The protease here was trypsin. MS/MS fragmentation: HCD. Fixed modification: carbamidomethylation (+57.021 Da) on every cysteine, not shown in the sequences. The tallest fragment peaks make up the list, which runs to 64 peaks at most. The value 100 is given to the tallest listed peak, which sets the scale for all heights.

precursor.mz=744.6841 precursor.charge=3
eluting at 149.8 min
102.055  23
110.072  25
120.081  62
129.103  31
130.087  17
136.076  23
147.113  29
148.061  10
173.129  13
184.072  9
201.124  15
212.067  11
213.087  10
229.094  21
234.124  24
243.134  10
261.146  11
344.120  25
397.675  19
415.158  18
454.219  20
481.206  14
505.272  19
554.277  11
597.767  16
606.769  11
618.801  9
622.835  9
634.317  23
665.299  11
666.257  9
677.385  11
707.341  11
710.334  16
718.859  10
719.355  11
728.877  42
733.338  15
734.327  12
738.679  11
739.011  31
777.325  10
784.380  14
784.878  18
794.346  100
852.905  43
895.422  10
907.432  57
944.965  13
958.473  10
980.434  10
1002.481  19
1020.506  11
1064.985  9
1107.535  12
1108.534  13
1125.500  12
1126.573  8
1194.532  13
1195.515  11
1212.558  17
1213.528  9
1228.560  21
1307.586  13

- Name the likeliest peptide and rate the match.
  NNDALHMSLESLICESRDK - very strong

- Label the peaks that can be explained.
    147.113 y1
  505.272 y4
  634.317 y5
  794.346 y6
  397.675 y6++
  907.432 y7
  454.219 y7++
  1020.506 y8
  1107.535 y9
  554.277 y9++
  618.801 y10++
  718.859 y12++
  784.380 y13++
  852.905 y14++
  944.965 y16++
  1002.481 y17++
  229.094 b2
  344.120 b3
  415.158 b4
  665.299 b6
  1125.500 b10
  606.769 b11++
  129.103 y1-H2O
  130.087 y1-NH3
  777.325 y6-NH3
  212.067 b2-NH3
  1194.532 b11-H2O
  1195.515 b11-NH3
  597.767 b11-H2O++
  738.679 p-H2O+++
  739.011 p-NH3+++
  173.129 int(SL-CO)
  201.124 int(SL)
  243.134 int(LE)
  102.055 imm E
  110.072 imm H
  719.355 y12++ isotope
  784.878 y13++ isotope
  1108.534 y9 isotope

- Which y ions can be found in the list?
  y1, y4, y5, y6, y7, y8, y9, y10, y12, y13, y14, y16 and y17.

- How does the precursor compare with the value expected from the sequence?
  Expected m/z 744.6843; deviation -0.3 ppm.

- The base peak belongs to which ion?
  m/z 794.346 represents y6, namely the last 6 residues (CESRDK), charge 1+.

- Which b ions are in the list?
  b2, b3, b4, b6, b10 and b11.